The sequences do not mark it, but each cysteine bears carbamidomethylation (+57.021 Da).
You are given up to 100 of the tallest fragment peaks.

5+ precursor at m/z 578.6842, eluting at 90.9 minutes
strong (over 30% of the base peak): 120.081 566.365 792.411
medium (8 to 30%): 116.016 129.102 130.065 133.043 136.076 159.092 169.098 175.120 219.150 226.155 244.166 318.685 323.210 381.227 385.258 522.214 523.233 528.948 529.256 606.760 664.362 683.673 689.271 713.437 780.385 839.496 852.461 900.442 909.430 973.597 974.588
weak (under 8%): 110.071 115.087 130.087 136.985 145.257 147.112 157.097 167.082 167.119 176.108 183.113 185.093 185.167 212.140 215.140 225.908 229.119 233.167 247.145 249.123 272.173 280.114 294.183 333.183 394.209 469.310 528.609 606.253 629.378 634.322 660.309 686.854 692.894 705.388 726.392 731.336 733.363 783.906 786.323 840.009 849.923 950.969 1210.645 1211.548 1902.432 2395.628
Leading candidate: ELRPWCFTTDPNKRWELCDIPR
Probability correct: 0.90
Modifications: only the fixed ones; Formula: C128H193N37O36S2; Calculated monoisotopic mass: 2888.3850 Da; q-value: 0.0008; Protein: Plasminogen (PLG, P00747); Protein's organism: Homo sapiens; Neutral mass: 2888.385 Da; Stretches of unproven order: E1-F7, P11-N12, K13-L17, C18-D19
Peaks accounted for: {"y1": 175.120, "y2": 272.173, "y3": 385.258, "y5": 660.309, "y10^2": 686.854, "y12^2": 792.411, "y12^3": 528.609, "y13^2": 849.923, "y14^2": 900.442, "y15^2": 950.969, "y15^3": 634.322, "y12-NH3^2": 783.906, "b3-H2O": 381.227, "b5-H2O": 664.362, "a2": 215.140, "Imm-F": 120.081, "Imm-C(cam)": 133.043, "Imm-W": 159.092, "y12^3 iso1": 528.948}

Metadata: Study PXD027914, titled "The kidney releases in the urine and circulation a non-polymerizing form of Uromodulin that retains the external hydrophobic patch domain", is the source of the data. The sample was taken from Homo sapiens. The protein sample was treated with trypsin for digestion. Fragmentation by HCD.